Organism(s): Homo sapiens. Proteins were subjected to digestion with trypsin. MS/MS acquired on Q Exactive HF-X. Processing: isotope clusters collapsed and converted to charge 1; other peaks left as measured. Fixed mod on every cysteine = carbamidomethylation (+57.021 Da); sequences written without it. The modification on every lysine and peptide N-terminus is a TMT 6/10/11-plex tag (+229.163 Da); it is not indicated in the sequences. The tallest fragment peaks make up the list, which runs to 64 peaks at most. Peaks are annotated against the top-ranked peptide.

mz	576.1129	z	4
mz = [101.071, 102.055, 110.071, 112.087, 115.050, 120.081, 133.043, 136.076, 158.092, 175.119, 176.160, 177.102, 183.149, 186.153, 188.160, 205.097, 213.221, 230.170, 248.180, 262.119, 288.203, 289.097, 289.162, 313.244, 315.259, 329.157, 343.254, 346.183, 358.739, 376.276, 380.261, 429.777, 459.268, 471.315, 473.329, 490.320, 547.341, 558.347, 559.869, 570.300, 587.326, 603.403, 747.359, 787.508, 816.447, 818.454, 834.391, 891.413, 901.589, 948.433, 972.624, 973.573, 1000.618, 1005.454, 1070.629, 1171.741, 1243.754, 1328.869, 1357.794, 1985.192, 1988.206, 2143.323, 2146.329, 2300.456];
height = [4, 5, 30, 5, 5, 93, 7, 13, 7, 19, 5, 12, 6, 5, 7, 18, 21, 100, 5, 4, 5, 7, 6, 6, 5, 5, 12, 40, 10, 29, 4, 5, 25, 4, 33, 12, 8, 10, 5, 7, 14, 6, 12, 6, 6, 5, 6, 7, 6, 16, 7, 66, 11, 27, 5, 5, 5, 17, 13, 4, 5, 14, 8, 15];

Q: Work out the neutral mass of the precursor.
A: 2300.422 Da = 4 × (m/z − 1.00728).

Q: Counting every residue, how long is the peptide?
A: 13 residues in total.

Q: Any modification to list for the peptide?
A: No modification to report.

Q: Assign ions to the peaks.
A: 376.276 -> y1 +K | 490.320 -> y2 +N | 603.403 -> y3 +L | 559.869 -> y6++ +ASK | 1328.869 -> y8 +PL | 358.739 -> b2++ +KE | 787.508 -> b3 +A | 429.777 -> b4++ +A | 973.573 -> b5 +D | 1070.629 -> b6 +P | 102.055 -> E immonium | 230.170 -> whole tag

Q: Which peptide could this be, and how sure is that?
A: {"KEAADPLASKLNK": 0.99}

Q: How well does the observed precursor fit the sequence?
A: Calculated m/z 576.1133 implies an error of -0.6 ppm.

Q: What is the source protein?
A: Coatomer subunit beta (COPB1, P53618), residues 703 to 715.

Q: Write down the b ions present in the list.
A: b2, b3, b4, b5 and b6.

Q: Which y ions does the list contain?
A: y1, y2, y3, y6 and y8.